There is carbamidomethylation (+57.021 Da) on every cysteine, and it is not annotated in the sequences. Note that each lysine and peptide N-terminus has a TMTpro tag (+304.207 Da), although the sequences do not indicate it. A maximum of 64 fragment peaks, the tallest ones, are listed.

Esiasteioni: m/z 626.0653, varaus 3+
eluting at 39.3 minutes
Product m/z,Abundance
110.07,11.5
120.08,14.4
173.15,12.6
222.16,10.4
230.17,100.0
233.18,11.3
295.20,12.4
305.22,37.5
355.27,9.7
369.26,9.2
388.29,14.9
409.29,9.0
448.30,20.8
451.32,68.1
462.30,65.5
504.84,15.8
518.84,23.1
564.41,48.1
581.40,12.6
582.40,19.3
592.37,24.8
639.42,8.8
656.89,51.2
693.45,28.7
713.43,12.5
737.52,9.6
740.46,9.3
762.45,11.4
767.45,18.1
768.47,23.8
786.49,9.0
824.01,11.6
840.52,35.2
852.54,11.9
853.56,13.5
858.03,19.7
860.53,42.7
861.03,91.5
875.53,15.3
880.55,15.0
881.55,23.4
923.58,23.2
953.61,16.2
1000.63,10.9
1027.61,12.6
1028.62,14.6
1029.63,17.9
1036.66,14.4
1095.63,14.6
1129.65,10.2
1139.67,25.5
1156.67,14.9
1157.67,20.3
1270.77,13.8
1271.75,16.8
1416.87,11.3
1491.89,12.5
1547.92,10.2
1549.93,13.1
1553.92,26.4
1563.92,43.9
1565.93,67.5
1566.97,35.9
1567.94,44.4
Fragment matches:
451.32 → y1 +K
564.41 → y2 +L
693.45 → y3 +E
840.52 → y4 +F
953.61 → y5 +I
1139.67 → y7 +GE
737.52 → b1 +K
369.26 → b1++
923.58 → b3 +GE
462.30 → b3++
1036.66 → b4 +I
518.84 → b4++
592.37 → b5++ +F
656.89 → b6++ +E
713.43 → b7++ +L
120.08 → imm(F)
305.22 → cleaved tag
Putative peptide: KGEIFELK (prob. 99%)
Mods: only the fixed ones | Theoretical neutral mass: 1875.1651 Da | Precursor error: +4.8 ppm | Matched intensity: 34% | Neutral mass: 1875.174 Da | Residues the ladder does not order: G2-E3

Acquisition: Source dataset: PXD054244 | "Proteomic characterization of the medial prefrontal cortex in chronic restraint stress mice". Organism(s): Mus musculus. The sample was digested using trypsin. Acquisition was done on Orbitrap Fusion Lumos.